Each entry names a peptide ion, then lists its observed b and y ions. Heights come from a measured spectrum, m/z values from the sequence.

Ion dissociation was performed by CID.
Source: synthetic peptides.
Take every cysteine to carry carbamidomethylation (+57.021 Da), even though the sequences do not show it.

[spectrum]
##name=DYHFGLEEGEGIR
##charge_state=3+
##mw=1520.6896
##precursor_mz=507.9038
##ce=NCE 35
m/z (Th)  Int.      Annotation
175.119   130       y(1)+
266.148   60        y(5)++
288.203   60        y(2)+
330.669   80        y(6)++
345.224   500       y(3)+
367.169   90        b(6)++
395.190   70        y(7)++
416.156   40        b(3)+
431.690   500       b(7)++
451.733   50        y(8)++
474.267   230       y(4)+
480.243   30        y(9)++
496.211   1000      b(8)++
524.722   200       b(9)++
531.289   670       y(5)+
553.777   30        y(10)++
563.225   20        b(4)+
589.243   390       b(10)++
617.754   50        b(11)++
620.246   40        b(5)+
622.307   40        y(11)++
660.331   390       y(6)+
674.296   80        b(12)++
733.330   240       b(6)+
789.374   30        y(7)+
862.373   200       b(7)+
991.416   60        b(8)+
1048.437  20        b(9)+

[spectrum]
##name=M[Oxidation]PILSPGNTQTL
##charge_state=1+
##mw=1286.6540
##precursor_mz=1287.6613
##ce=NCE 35
m/z (Th)  Int.      Annotation
558.296   20        b(5)+
633.320   20        y(6)+
712.370   150       b(7)+
730.373   1000      y(7)+
817.405   420       y(8)+
826.413   40        b(8)+
927.460   30        b(9)+
930.489   130       y(9)+
1043.573  50        y(10)+
1055.519  50        b(10)+
1140.626  20        y(11)+
1156.567  70        b(11)+

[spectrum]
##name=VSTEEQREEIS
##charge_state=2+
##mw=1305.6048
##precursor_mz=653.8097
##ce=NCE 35
m/z (Th)  Int.      Annotation
219.134   30        y(2)+
477.219   20        y(4)+
480.225   30        b(8)++
544.746   480       b(9)++
546.241   30        b(5)+
560.759   60        y(9)++
601.288   1000      b(10)++
604.276   30        y(10)++
633.320   40        y(5)+
674.299   20        b(6)+
761.379   40        y(6)+
830.400   40        b(7)+
890.421   50        y(7)+
959.443   50        b(8)+
1019.464  20        y(8)+
1088.485  330       b(9)+
1120.512  20        y(9)+

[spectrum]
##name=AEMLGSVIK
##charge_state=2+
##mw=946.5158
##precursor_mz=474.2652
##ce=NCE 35
m/z (Th)  Int.      Annotation
147.113   20        y(1)+
201.087   350       b(2)+
260.197   30        y(2)+
332.127   180       b(3)+
359.265   20        y(3)+
374.225   170       y(7)++
438.747   30        y(8)++
445.212   230       b(4)+
446.297   170       y(4)+
502.233   30        b(5)+
503.319   520       y(5)+
589.265   10        b(6)+
616.403   350       y(6)+
688.333   40        b(7)+
747.443   1000      y(7)+
801.417   80        b(8)+

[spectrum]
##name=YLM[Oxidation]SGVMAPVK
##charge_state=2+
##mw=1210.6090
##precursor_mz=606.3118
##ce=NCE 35
m/z (Th)  Int.      Annotation
246.181   20        y(2)+
277.155   190       b(2)+
343.234   400       y(3)+
394.720   20        y(8)++
414.271   380       y(4)+
424.190   260       b(3)+
468.238   440       y(9)++
511.222   100       b(4)+
524.780   200       y(10)++
545.312   480       y(5)+
568.244   90        b(5)+
644.380   210       y(6)+
667.312   190       b(6)+
701.401   370       y(7)+
788.433   950       y(8)+
798.352   190       b(7)+
869.390   290       b(8)+
935.469   1000      y(9)+
966.442   20        b(9)+
1048.553  20        y(10)+
1065.511  120       b(10)+